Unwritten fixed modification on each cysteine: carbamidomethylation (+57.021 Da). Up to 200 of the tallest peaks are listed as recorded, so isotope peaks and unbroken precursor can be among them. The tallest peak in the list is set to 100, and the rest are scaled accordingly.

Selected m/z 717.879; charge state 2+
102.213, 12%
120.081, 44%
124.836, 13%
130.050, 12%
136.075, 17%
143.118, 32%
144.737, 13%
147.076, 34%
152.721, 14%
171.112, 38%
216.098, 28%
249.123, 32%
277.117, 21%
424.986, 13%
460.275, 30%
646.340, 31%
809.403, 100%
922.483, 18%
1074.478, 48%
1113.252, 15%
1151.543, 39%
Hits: {"GLLNDIYADAEIK": "confident, 99%"}
PTMs: none; Share of listed intensity explained: 44%; Backbone bonds with an ion: 5 of 12; Measured neutral mass: 1433.743 Da
Ions assigned: 136.075 [imm(Y)] | 143.118 [a2] | 171.112 [b2] | 460.275 [y4] | 646.340 [y6] | 809.403 [y7] | 922.483 [y8]

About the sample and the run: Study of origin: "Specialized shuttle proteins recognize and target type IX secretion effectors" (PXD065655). Origin (species): Flavobacterium johnsoniae. Sample conditions: strain: CJ1827 (streptomycin-resistant derivative of ATCC 17061); material: cell lysate; medium: Casitone Yeast Extract (CYE); extract: anti-GFP co-immunoprecipitation after DSSO cross-linking. Proteolysis: trypsin. The instrument in this experiment was Q Exactive Plus. Note that fragments of known charge are reported as if singly charged.